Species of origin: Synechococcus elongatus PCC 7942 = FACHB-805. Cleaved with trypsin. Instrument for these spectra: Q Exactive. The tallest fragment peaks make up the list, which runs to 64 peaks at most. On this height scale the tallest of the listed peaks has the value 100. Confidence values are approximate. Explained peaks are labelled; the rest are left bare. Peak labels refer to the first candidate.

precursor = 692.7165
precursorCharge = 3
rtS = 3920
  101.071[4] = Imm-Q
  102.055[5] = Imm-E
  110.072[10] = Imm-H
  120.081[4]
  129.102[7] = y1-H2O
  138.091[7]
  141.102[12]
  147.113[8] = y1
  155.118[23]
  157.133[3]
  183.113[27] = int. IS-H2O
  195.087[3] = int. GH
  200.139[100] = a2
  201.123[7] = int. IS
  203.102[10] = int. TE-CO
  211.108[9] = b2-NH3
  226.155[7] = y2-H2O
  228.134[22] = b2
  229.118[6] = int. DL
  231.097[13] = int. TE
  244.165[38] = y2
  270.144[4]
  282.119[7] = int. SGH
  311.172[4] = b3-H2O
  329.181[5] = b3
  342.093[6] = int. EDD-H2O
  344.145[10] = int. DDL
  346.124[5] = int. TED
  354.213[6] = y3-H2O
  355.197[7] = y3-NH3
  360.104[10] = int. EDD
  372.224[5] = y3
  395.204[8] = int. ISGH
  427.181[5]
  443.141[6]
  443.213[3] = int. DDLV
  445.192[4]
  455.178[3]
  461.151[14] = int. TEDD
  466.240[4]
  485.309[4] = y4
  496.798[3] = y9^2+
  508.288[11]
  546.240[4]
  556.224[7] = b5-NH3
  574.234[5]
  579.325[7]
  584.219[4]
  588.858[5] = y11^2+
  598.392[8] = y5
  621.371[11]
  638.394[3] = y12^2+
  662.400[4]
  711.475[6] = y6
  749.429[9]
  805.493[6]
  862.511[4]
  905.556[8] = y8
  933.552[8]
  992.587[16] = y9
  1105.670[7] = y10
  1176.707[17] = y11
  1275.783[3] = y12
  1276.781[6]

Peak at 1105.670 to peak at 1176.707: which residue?
The gap is 71.037, which matches alanine (A), residue mass 71.037.

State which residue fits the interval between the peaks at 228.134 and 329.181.
Spacing 101.047 -> threonine (T), residue mass 101.048.

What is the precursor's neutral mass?
From (m/z − 1.00728) × 3 we get 2075.128 Da.

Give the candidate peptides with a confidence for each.
NLTEDDLVAISGHILLQPK
Est. probability: 99%

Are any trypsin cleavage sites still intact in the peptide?
There are none.

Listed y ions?
y1, y2, y3, y4, y5, y6, y8, y9, y10, y11 and y12.